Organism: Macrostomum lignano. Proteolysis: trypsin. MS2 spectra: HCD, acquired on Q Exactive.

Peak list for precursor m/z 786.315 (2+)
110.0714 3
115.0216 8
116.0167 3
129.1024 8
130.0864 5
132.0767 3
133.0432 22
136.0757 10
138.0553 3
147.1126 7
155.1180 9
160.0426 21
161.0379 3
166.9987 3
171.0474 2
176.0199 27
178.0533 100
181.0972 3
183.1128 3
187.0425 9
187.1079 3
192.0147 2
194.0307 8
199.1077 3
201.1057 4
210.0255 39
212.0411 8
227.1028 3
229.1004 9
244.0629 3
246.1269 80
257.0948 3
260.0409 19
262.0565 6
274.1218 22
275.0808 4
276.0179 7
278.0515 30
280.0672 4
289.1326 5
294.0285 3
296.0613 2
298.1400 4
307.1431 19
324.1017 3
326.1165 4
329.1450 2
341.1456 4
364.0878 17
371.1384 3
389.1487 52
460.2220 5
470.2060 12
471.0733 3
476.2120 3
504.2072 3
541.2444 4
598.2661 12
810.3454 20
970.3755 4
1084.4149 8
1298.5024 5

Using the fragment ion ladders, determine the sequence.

The precursor's neutral mass is 1570.615 Da, given m/z 786.315 and charge 2+.

y ladder as read from the C-terminus, with water plus a proton (19.018) as the base:
y1 147.1126: +128.0948 = K
y2 307.1431: +160.0305 = C(+57.02)
y3 470.2060: +163.0629 = Y
y4 541.2444: +71.0384 = A
y5 598.2661: +57.0217 = G
y7 810.3454: +212.0793 = tentatively D + P, order unknown
y8 970.3755: +160.0301 = C(+57.02)
y9 1084.4149: +114.0394 = N
y11 1298.5024: +214.0875 = tentatively D + V, order unknown
Delta (MH+ - last y): 273.12 = tentatively C(+57.02) + L/I, or S + W, order unknown

b ions, from the N-terminus, starting at a proton (1.007):
b2 274.1218: +273.1145 = tentatively C(+57.02) + L/I, or S + W, order unknown
b3 389.1487: +115.0269 = D

The complement of y 1084.4149 lies 99.07 from b 389.1487: V

Result: (273.1145 Da)DVNC[Carbamidomethyl](212.0793 Da)GAYC[Carbamidomethyl]K, incomplete where a mass is shown.

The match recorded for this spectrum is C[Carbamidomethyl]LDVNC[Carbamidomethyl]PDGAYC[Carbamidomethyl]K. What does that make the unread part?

C[Carbamidomethyl]L weighs 273.115, for the gap of 273.1145.
PD weighs 212.080, for the gap of 212.0793.
The whole peptide comes to 1570.621 Da, against 1570.615 measured.

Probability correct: 0.99
Assignments: 147.1126 is y1, 307.1431 is y2, 470.2060 is y3, 541.2444 is y4, 598.2661 is y5, 810.3454 is y7, 970.3755 is y8, 1084.4149 is y9, 1298.5024 is y11, 274.1218 is b2, 389.1487 is b3, 129.1024 is y1-H2O, 130.0864 is y1-NH3, 289.1326 is y2-H2O, 371.1384 is b3-H2O, 133.0432 is a1, 246.1269 is a2, 275.0808 is int. NC[Carbamidomethyl], 324.1017 is int. YC[Carbamidomethyl], 329.1450 is int. DVN, 341.1456 is int. PDGA, 504.2072 is int. PDGAY, 136.0757 is imm Y